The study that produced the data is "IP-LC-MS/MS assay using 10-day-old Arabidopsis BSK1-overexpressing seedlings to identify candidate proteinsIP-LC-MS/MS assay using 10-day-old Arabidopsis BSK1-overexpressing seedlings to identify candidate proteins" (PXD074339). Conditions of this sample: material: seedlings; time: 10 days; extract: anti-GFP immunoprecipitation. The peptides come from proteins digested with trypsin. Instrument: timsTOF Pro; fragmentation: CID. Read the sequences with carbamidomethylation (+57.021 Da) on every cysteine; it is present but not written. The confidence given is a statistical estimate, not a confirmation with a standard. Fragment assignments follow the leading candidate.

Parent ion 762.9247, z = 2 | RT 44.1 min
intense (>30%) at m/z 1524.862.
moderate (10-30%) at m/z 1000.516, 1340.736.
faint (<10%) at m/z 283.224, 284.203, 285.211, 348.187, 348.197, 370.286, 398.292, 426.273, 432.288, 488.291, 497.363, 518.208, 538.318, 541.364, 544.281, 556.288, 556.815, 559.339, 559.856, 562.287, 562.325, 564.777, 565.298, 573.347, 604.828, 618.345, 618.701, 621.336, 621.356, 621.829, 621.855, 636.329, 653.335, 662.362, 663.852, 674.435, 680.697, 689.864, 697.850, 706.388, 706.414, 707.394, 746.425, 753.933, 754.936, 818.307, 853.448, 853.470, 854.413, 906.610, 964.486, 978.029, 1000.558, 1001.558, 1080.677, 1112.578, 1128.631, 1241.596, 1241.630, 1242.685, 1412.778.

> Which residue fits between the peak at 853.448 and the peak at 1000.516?
Spacing 147.068 -> phenylalanine (F), residue mass 147.068.

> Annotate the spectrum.
284.203 is b3 | 348.187 is y4 | 488.291 is internal-VLQF | 544.281 is y6-H2O | 556.288 is y10-NH3^2 | 562.287 is y6 | 621.336 is y11^2 | 662.362 is y12-NH3^2 | 689.864 is b13^2 | 706.388 is y13^2 | 753.933 is p-H2O^2 | 853.448 is y8 | 1000.516 is y9 | 1340.736 is y12 | 1524.862 is p

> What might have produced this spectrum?
LAVLQFYKVDGSGK
Chance of being right: 0.99